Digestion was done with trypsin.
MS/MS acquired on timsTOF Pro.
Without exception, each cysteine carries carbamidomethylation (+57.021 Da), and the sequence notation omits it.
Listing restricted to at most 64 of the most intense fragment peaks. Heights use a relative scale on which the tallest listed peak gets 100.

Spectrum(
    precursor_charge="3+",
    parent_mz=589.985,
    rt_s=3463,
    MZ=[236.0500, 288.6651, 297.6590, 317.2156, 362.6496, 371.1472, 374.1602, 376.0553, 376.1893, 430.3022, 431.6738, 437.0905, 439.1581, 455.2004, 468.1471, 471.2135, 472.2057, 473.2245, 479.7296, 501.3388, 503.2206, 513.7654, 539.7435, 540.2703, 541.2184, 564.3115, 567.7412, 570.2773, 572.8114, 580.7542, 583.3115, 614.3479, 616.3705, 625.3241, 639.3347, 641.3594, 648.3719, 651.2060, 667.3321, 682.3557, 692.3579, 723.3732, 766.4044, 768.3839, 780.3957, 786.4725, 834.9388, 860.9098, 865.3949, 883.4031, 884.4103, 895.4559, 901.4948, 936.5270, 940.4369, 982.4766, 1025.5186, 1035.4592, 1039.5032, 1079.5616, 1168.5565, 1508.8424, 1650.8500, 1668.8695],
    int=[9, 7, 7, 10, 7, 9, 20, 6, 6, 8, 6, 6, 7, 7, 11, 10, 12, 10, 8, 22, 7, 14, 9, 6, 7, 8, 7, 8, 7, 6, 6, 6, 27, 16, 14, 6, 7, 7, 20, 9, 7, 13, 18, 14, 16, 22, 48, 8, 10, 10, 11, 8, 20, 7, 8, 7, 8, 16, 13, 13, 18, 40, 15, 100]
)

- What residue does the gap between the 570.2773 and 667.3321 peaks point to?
  Gap 97.0548: proline (P), residue mass 97.0528.

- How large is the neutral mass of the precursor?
  Take the m/z, subtract 1.00728, multiply what remains by 3, and you get 1766.933 Da.

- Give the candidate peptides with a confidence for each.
  1) VCGRPPVTDGIDALGLK, high, 99%

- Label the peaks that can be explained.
  317.22 [y3]; 374.16 [internal CGR]; 430.30 [y4]; 471.21 [internal CGRP]; 473.22 [b4]; 501.34 [y5]; 570.28 [b5]; 583.31 [internal PVTDGI]; 616.37 [y6]; 639.33 [a6]; 648.37 [y13^2+]; 667.33 [b6]; 766.40 [b7]; 786.47 [y8]; 834.94 [y16^2+]; 901.49 [y9]; 982.48 [b9]; 1039.50 [b10]; 1508.84 [y15]; 1650.85 [y16-H2O]; 1668.87 [y16]

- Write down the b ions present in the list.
  b4, b5, b6, b7, b9 and b10.

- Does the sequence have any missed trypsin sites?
  Zero missed sites.

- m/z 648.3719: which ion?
  At m/z 648.3719 the ion is y13^2+, which denotes the last 13 residues (PPVTDGIDALGLK), charge 2+.

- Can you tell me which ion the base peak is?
  Assignment for m/z 1668.8695: y16, i.e. the last 16 residues (CGRPPVTDGIDALGLK), charge 1+.